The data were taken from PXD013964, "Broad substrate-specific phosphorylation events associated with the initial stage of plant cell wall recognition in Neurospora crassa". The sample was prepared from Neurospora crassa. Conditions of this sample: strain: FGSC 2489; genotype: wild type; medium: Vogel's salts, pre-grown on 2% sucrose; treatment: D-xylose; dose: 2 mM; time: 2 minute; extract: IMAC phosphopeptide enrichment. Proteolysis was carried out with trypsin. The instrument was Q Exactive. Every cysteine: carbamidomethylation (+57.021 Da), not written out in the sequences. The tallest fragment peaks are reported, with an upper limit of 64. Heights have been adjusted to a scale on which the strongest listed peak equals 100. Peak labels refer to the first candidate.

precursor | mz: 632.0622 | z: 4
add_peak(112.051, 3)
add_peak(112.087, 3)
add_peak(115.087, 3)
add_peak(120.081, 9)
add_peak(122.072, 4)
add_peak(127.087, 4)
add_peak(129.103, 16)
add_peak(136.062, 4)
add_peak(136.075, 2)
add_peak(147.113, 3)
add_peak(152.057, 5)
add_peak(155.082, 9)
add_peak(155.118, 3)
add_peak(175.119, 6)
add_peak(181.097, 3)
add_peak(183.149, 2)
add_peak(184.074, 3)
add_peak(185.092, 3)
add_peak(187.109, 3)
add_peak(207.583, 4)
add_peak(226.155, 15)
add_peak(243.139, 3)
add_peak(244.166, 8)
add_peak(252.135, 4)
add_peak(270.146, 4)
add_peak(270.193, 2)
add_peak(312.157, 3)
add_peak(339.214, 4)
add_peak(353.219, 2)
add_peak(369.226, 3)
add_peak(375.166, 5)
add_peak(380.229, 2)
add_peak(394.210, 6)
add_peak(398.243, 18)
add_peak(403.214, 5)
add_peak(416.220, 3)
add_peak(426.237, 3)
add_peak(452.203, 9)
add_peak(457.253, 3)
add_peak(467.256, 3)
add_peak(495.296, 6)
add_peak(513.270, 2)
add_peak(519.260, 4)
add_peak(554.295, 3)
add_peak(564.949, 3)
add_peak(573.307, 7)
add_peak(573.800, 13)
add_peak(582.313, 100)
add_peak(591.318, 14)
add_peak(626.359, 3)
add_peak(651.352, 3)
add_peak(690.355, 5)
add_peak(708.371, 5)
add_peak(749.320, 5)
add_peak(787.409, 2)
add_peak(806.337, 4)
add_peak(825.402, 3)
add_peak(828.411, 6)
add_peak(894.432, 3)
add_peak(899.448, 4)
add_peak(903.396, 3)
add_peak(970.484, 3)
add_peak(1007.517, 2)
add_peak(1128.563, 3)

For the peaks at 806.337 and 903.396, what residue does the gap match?
For a gap of 97.059, the match is proline (P), with residue mass 97.053.

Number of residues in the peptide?
It contains 26 residues.

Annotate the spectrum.
  147.113 y1
  244.166 y2
  398.243 y4
  749.320 y7
  375.166 y7²⁺
  806.337 y8
  903.396 y9
  452.203 y9²⁺
  519.260 y16³⁺
  416.220 b4
  513.270 b5
  626.359 b6
  828.411 b8
  899.448 b9
  970.484 b10
  1128.563 b12
  129.103 y1-H2O
  226.155 y2-H2O
  380.229 y4-H2O
  467.256 y5-H3PO4
  554.295 y6-H3PO4
  651.352 y7-H3PO4
  708.371 y8-H3PO4
  403.214 y9-H3PO4²⁺
  312.157 b3-NH3
  252.135 internal PGP
  270.146 internal PTA
  495.296 internal PKPTA

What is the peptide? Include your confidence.
KAESPLSDAAASPKPTAPGPSS(+79.97)PGPK, probability 85% or KAESPLSDAAASPKPTAPGPS(+79.97)SPGPK, probability 15%

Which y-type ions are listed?
y1, y2, y4, y7, y8, y9 and y16.

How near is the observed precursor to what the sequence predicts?
Calculated m/z 632.0625 implies an error of -0.5 ppm.